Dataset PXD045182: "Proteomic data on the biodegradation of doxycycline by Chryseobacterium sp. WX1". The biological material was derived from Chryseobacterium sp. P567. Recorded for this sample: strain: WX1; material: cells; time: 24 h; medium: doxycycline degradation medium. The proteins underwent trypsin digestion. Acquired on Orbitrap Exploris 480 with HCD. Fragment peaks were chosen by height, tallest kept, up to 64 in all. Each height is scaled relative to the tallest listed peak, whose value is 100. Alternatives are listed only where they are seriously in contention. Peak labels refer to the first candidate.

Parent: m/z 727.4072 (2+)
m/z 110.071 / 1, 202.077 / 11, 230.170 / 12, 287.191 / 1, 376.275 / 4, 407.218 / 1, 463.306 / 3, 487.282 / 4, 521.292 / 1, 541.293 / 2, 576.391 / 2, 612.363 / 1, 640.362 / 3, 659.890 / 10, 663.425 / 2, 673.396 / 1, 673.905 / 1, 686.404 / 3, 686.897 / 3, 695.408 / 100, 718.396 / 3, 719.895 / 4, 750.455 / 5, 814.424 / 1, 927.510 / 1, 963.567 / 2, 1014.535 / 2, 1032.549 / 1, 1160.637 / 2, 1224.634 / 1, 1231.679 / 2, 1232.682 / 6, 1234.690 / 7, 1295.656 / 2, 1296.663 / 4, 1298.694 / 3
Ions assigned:
y1 +K(tmt): 376.28
y2 +S: 463.31
y3 +L: 576.39
y4 +S: 663.43
y5 +S: 750.46
y7 +NV: 963.57
b1 +(tmt)-G: 287.19
b4-CH4SO: 541.29
b5-CH4SO: 640.36
b7-CH4SO: 814.42
b8-CH4SO: 927.51
b9-CH4SO: 1014.54
parent-CH4SO++: 695.41
parent-H2O++: 718.40
intact tag: 230.17
Rank 1: (tmt)-GGM(ox)NVSSLSK(tmt)
Probability: 0.90
Calculated monoisotopic mass: 1452.8012 Da
Precursor mass error: -0.9 ppm
Matched intensity: 67%
Protein match: Opacity protein (AOB46_12215, A0A0N0IVZ2)
Protein positions: 33-42
Measured neutral mass: 1452.800 Da